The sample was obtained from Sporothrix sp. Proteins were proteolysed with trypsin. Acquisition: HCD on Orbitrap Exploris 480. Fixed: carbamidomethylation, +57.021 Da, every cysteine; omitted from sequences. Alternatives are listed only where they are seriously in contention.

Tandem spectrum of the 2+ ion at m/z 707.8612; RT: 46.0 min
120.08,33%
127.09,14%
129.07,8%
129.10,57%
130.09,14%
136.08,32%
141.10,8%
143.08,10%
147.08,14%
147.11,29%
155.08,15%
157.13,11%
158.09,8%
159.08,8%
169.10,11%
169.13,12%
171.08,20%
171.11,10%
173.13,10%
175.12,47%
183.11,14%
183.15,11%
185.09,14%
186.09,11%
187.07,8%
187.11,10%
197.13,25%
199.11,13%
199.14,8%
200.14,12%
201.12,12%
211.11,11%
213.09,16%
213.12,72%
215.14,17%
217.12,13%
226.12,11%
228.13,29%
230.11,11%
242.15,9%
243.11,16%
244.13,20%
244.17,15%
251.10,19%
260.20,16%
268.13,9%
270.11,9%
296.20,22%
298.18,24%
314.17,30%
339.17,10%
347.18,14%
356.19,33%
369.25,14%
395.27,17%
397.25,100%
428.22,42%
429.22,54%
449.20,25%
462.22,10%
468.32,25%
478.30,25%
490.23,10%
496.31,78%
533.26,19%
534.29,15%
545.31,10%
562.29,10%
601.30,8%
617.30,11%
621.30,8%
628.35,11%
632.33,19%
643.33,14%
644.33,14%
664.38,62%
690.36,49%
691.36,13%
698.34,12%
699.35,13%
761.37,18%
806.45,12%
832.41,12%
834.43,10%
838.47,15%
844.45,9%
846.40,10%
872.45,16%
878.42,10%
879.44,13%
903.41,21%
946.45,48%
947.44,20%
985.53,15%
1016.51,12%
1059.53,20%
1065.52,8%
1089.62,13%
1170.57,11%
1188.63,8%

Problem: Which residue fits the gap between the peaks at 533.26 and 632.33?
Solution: Peak-to-peak difference 99.07; matches valine (V), residue mass 99.07.

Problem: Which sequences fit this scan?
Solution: LNQINAEVADAEK
ID confidence: confident

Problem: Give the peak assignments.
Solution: {"129.10": "y1-H2O", "130.09": "y1-NH3", "147.11": "y1", "200.14": "a2", "211.11": "b2-NH3", "228.13": "b2", "339.17": "b3-NH3", "356.19": "b3", "462.22": "y4", "533.26": "y5", "632.33": "y6", "699.35": "precursor-NH3++", "761.37": "y7", "832.41": "y8", "946.45": "y9", "1059.53": "y10", "1170.57": "y11-NH3"}

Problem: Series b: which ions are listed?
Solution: b2 and b3.

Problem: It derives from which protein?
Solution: Vacuolar protein sorting-associated protein vps5 (vps5, A0ABP0CCV5, Sporothrix eucalyptigena), residues 482 to 494; the same sequence is also encoded elsewhere (other genes: 1).

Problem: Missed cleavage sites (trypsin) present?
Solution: No missed cleavages.

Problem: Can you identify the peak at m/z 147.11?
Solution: Peak m/z 147.11 -> y1: the last residue (K), charge 1+.